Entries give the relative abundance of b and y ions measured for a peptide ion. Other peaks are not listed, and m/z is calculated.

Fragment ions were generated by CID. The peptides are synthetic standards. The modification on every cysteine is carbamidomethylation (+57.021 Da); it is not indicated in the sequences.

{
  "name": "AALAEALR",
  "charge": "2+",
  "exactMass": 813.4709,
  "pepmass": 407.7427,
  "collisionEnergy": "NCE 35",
  "MZ": [143.08, 175.12, 256.17, 288.20, 327.20, 336.71, 359.24, 372.22, 456.25, 488.28, 527.28, 559.32, 640.37, 672.40, 743.44],
  "i": [9, 6, 29, 10, 31, 100, 20, 16, 12, 56, 8, 83, 8, 56, 2],
  "ann": ["b2", "y1", "b3", "y2", "b4", "y6^2+", "y3", "y7^2+", "b5", "y4", "b6", "y5", "b7", "y6", "y7"]
}

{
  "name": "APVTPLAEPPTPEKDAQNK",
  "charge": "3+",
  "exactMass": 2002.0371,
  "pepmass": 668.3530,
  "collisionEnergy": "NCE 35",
  "MZ": [268.17, 352.19, 369.21, 460.25, 465.24, 579.35, 612.81, 650.39, 712.85, 769.40, 772.40, 779.43, 817.92, 868.45, 917.98, 929.47, 966.51, 1074.58, 1224.62],
  "i": [2, 2, 10, 4, 4, 5, 25, 2, 5, 3, 2, 6, 100, 34, 20, 3, 1, 1, 3],
  "ann": ["b3", "y6^2+", "b4", "y4", "y8^2+", "b6", "y11^2+", "b7", "y13^2+", "y14^2+", "b15^2+", "b8", "y15^2+", "y16^2+", "y17^2+", "y8", "y18^2+", "b11", "y11"]
}

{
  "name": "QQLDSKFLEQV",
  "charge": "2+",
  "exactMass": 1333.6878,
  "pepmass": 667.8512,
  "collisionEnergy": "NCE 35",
  "MZ": [246.14, 257.12, 375.19, 488.27, 539.79, 545.28, 609.31, 635.34, 763.43, 850.47, 960.51, 965.49, 1078.58, 1089.56],
  "i": [33, 11, 22, 11, 11, 11, 100, 33, 22, 56, 22, 33, 44, 22],
  "ann": ["y2", "b2", "y3", "y4", "y9^2+", "b9^2+", "b10^2+", "y5", "y6", "y7", "b8", "y8", "y9", "b9"]
}

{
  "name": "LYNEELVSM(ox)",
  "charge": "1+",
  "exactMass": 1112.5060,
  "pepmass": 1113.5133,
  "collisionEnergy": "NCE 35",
  "MZ": [391.20, 465.24, 520.24, 594.28, 649.28, 723.32, 762.37, 837.37, 861.44, 948.47, 1000.43],
  "i": [2, 7, 6, 4, 12, 2, 39, 6, 100, 46, 1],
  "ann": ["b3", "y4", "b4", "y5", "b5", "y6", "b6", "y7", "b7", "b8", "y8"]
}

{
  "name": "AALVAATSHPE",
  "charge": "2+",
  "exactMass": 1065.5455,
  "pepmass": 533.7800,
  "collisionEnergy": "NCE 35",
  "MZ": [245.11, 256.17, 355.23, 356.67, 382.17, 406.20, 426.27, 462.74, 469.20, 497.31, 498.26, 570.25, 598.36, 641.29, 685.39, 712.33, 811.39, 822.45, 924.48],
  "i": [33, 24, 37, 6, 34, 2, 36, 31, 40, 31, 8, 40, 24, 54, 20, 100, 31, 53, 6],
  "ann": ["y2", "b3", "b4", "y7^2+", "y3", "y8^2+", "b5", "y9^2+", "y4", "b6", "y10^2+", "y5", "b7", "y6", "b8", "y7", "y8", "b9", "y9"]
}

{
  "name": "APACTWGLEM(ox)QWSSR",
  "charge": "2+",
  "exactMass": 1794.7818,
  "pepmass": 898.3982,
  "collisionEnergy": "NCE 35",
  "MZ": [262.15, 349.18, 400.16, 501.21, 535.26, 648.30, 663.32, 687.29, 698.82, 744.31, 778.83, 810.36, 814.35, 857.40, 862.88, 939.40, 986.44, 1052.48, 1109.50, 1133.48, 1261.53, 1295.58, 1396.63, 1447.61, 1534.65, 1556.66, 1627.70],
  "i": [2, 16, 6, 7, 20, 4, 15, 12, 2, 3, 8, 29, 4, 24, 29, 48, 12, 20, 100, 4, 7, 46, 27, 12, 2, 8, 7],
  "ann": ["y2", "y3", "b4", "b5", "y4", "y10^2+", "y5", "b6", "y11^2+", "b7", "y12^2+", "y6", "y13^2+", "b8", "y14^2+", "y7", "b9", "y8", "y9", "b10", "b11", "y10", "y11", "b12", "b13", "y12", "y13"]
}

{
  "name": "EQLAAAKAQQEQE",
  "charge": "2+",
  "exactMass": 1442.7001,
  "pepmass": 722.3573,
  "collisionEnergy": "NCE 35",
  "MZ": [258.11, 276.12, 371.19, 392.22, 405.16, 442.23, 456.25, 501.75, 513.27, 533.22, 537.26, 584.30, 593.81, 648.83, 657.84, 661.28, 712.40, 732.32, 783.44, 860.41, 911.49, 931.45, 1002.49, 1039.55, 1073.52, 1168.60, 1186.61],
  "i": [12, 14, 9, 2, 13, 6, 8, 2, 14, 43, 11, 34, 21, 100, 35, 24, 13, 32, 20, 54, 53, 56, 41, 35, 25, 40, 18],
  "ann": ["b2", "y2", "b3", "b8^2+", "y3", "b4", "b9^2+", "y9^2+", "b5", "y4", "y10^2+", "b6", "y11^2+", "b12^2+", "y12^2+", "y5", "b7", "y6", "b8", "y7", "b9", "y8", "y9", "b10", "y10", "b11", "y11"]
}